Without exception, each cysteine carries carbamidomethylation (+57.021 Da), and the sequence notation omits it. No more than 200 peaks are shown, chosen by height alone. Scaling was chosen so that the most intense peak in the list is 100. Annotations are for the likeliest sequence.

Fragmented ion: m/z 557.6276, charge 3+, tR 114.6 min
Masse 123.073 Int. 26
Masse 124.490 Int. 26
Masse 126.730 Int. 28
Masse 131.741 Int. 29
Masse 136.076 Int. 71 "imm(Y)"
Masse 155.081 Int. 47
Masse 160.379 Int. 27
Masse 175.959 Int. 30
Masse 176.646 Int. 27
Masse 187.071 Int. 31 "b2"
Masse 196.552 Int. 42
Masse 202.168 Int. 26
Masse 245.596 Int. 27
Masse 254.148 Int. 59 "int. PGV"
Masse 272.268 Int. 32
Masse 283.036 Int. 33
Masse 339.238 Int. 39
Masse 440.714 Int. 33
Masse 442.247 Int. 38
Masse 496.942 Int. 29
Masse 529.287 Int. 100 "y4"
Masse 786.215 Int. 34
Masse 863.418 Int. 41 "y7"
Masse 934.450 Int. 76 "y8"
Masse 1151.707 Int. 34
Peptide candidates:
#1 ADAPGVILAGYNPAWR - 0.90
Modified residues: none | Molecular formula: C77H115N21O21 | Monoisotopic mass: 1669.8576 Da | Mass error: +2.0 ppm | Explained intensity: 38% | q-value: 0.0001 | Protein match: Cytochrome P450, family 2, subfamily X, polypeptide 9 (LOC115586055, A0A671VMC7) | Position in protein: 110-125 | Organism: Sparus aurata | Measured neutral mass: 1669.861 Da

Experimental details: In terms of species, the sample is from Sparus aurata. Label-free shotgun proteomics of gilthead seabream liver to characterise the hepatic stress response. Three separate trials (overcrowding, repeated net handling with air exposure, and hypoxia) each compared a control group with a challenged group in triplicate tanks, with two fish sampled per tank. Recorded for this sample: material: liver; trial: overcrowding; time: 54 days. Protease: trypsin. The instrument was Q Exactive.